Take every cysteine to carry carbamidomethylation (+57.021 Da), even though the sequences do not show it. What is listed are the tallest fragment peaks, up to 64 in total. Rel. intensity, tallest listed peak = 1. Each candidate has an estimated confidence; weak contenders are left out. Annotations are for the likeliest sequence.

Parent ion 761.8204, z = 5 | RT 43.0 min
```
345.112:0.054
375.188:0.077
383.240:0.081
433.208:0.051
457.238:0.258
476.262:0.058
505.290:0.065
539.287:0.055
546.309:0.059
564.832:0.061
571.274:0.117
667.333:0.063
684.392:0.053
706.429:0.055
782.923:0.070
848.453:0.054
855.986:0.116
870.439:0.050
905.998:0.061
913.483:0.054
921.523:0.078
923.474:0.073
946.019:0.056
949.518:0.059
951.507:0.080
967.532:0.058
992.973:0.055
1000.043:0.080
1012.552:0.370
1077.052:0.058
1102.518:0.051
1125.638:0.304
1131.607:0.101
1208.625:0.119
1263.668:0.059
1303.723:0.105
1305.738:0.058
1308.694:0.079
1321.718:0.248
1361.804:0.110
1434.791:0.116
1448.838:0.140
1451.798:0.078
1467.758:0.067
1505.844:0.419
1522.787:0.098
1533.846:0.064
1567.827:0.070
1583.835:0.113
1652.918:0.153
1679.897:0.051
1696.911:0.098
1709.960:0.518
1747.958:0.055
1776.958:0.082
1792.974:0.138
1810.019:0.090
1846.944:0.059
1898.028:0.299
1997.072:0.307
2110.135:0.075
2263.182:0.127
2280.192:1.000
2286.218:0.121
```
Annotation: 383.24 y3, 684.39 y6, 1361.80 y13, 1448.84 y14, 1505.84 y15, 1652.92 y16, 1709.96 y17, 906.00 y18(2+), 1898.03 y19, 949.52 y19(2+), 1997.07 y20, 2110.14 y21, 913.48 b8, 1012.55 b9, 1125.64 b10, 848.45 b15(2+), 1792.97 y18-H2O, 782.92 b14-H2O(2+), 946.02 b17-NH3(2+)
Matches:
- NFLGRPVEVLLNDDLIVSTGFGSGLATVHVTTVVHK: 0.90
Modified residues: none
Elemental formula: C172H278N46O51
Share of listed intensity explained: 41%
Backbone bonds with an ion: 14 of 35
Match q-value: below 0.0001
Measured neutral mass: 3804.066 Da
Order not shown by the fragments: N1-E8, L11-L15, G24-V30, T31-V33, V34-K36

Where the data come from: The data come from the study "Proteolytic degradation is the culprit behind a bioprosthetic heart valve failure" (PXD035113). The sample was prepared from Homo sapiens. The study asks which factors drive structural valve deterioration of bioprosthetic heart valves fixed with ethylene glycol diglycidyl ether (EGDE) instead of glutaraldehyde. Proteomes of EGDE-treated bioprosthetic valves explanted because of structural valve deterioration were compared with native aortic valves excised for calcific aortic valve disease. Digest: trypsin. The spectra were recorded on maXis.